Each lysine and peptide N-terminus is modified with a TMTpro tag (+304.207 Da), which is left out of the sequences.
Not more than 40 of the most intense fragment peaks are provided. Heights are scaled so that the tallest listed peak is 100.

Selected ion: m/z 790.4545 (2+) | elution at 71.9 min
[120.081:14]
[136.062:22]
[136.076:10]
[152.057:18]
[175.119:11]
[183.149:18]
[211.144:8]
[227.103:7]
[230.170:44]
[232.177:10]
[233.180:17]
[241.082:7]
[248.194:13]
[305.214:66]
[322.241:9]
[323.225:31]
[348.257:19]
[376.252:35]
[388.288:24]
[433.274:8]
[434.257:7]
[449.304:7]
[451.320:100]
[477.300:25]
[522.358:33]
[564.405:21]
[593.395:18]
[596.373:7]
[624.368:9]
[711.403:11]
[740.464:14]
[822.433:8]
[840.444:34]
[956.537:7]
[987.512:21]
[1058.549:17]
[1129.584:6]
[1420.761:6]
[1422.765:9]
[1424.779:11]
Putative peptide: ATFSEFAAK
Confidence in the match: 99%
Elemental formula: C61[13C]14H116N12[15N]4O20 | Error: +2.6 ppm | Matched intensity: 59% | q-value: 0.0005 | Residues the ladder does not order: none
Matched peaks: 120.081 -> imm. F | 305.214 -> intact tag | 348.257 -> a1 | 376.252 -> b1 | 449.304 -> a2 | 451.320 -> y1 | 477.300 -> b2 | 522.358 -> y2 | 593.395 -> y3 | 596.373 -> a3 | 624.368 -> b3 | 711.403 -> b4 | 740.464 -> y4 | 822.433 -> b5-H2O | 840.444 -> b5 | 956.537 -> y6 | 987.512 -> b6 | 1058.549 -> b7 | 1129.584 -> b8

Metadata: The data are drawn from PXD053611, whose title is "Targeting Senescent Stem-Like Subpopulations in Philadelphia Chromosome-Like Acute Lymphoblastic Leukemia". Sampled organism(s): Mus musculus. Sample conditions: run type: fraction series; material: leukemia cells from xenograft; health: CRLF2-rearranged Ph-like B-cell acute lymphoblastic leukemia; treatment: ruxolitinib in vivo; extract: TiO2 phosphopeptide enrichment; mixed channels: ruxolitinib 0, 3, 7, 28, 56 days in two xenograft models; fraction: 9. The digesting enzyme was trypsin. The fragmentation method was HCD, and the measurements were made on Q Exactive HF.